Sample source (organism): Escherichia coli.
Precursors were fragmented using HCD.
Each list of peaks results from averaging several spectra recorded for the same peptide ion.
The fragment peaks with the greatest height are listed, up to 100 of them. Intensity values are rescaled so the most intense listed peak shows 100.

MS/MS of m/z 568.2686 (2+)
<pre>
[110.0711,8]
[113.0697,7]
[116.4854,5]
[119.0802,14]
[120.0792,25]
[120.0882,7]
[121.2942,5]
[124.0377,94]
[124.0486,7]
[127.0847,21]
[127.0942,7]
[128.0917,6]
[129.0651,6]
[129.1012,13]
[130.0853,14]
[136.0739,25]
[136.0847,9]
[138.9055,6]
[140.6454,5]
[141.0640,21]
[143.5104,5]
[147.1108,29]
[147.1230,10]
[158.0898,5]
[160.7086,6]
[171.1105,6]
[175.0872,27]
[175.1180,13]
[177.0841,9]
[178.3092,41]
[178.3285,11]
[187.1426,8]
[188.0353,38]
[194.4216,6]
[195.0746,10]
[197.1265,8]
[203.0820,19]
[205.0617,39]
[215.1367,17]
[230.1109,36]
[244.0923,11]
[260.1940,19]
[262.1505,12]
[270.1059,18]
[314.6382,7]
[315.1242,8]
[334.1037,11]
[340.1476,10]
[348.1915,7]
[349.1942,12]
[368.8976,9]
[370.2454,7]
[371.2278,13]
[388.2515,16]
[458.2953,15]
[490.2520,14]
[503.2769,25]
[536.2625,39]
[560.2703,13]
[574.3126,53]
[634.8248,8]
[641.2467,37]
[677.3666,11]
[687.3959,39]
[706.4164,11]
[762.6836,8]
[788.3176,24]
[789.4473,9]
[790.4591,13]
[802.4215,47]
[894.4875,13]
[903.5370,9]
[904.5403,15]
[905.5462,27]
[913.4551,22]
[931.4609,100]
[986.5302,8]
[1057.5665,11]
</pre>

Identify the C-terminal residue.
Lysine, K.

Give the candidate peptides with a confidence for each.
GM[Oxidation]EDLADQIK, probability 0.99

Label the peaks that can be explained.
129.10 y(1)-H2O, 130.09 y(1)-NH3, 141.06 b(2)-CH4SO, 147.11 y(1), 205.06 b(2), 260.19 y(2), 270.11 b(3)-CH4SO, 315.12 ADQ internal, 334.10 b(3), 370.25 y(3)-H2O, 371.23 y(3)-NH3, 388.25 y(3), 503.28 y(4), 536.26 precursor-CH4SO^2+, 574.31 y(5), 687.40 y(6), 802.42 y(7), 913.46 y(8)-H2O, 931.46 y(8)

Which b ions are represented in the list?
b2 and b3.

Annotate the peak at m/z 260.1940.
The peak at m/z 260.1940 is y(2): the last 2 residues (IK), charge 1+.